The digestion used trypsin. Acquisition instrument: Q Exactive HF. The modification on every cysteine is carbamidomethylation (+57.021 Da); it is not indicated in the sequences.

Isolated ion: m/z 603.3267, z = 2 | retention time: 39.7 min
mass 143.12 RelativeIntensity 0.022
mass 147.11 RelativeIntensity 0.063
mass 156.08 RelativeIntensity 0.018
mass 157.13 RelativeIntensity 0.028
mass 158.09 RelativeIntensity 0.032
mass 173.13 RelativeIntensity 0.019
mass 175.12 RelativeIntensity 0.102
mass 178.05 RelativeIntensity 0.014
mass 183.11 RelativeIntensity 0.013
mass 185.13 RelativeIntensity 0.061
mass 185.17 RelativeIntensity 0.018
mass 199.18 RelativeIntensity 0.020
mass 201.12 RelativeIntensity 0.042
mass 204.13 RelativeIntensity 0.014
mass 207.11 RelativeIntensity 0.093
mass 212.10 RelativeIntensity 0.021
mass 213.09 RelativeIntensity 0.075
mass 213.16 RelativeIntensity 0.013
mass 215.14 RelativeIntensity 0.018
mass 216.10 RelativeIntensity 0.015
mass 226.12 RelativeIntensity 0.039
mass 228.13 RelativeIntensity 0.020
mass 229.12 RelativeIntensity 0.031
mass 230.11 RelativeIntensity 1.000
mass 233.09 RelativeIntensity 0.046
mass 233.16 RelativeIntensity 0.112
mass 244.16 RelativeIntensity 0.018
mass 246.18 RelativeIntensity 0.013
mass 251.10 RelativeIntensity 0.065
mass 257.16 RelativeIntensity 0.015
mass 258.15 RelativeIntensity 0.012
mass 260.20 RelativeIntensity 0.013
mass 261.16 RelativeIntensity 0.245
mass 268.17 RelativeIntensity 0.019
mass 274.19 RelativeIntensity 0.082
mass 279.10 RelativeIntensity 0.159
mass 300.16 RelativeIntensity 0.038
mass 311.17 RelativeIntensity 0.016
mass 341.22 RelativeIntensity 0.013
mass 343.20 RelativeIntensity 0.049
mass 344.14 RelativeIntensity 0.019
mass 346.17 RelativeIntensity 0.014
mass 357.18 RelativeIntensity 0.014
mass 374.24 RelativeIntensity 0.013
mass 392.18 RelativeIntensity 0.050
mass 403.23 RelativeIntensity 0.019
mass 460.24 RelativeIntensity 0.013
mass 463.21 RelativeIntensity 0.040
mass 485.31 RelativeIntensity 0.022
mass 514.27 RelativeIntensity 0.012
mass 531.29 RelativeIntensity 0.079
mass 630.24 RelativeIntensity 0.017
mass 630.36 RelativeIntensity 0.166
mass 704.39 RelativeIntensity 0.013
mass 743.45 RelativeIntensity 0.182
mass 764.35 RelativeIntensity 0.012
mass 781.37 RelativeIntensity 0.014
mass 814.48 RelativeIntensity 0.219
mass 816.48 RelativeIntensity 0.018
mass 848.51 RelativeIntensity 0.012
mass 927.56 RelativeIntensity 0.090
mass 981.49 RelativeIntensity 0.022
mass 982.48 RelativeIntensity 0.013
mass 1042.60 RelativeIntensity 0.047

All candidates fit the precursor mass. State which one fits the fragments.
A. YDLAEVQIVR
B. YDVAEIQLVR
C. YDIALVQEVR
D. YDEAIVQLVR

It is C, YDIALVQEVR.

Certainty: 90%
Peak assignments: 175.12: y1; 274.19: y2; 403.23: y3; 531.29: y4; 630.36: y5; 743.45: y6; 814.48: y7; 927.56: y8; 1042.60: y9; 279.10: b2; 392.18: b3; 463.21: b4; 158.09: y1-NH3; 257.16: y2-NH3; 514.27: y4-NH3; 251.10: a2; 300.16: int DIA; 341.22: int LVQ; 357.18: int VQE